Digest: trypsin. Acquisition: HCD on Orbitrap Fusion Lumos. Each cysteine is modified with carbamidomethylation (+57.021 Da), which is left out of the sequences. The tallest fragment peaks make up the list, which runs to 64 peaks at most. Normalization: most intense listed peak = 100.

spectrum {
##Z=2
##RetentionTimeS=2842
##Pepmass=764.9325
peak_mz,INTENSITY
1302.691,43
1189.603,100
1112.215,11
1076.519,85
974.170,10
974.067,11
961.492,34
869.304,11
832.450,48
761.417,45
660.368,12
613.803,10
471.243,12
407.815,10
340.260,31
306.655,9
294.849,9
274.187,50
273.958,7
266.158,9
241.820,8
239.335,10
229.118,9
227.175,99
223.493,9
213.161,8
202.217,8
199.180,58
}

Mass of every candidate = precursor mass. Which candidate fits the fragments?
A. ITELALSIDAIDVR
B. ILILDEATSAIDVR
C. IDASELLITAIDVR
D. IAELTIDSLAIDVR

B, namely ILILDEATSAIDVR.

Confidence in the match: 99%
Interpreted peaks: y(2) 274.187 | y(6) 660.368 | y(7) 761.417 | y(8) 832.450 | y(9) 961.492 | y(10) 1076.519 | y(11) 1189.603 | y(12) 1302.691 | b(2) 227.175 | b(3) 340.260 | a(2) 199.180 | internal-LD 229.118 | internal-ILDE 471.243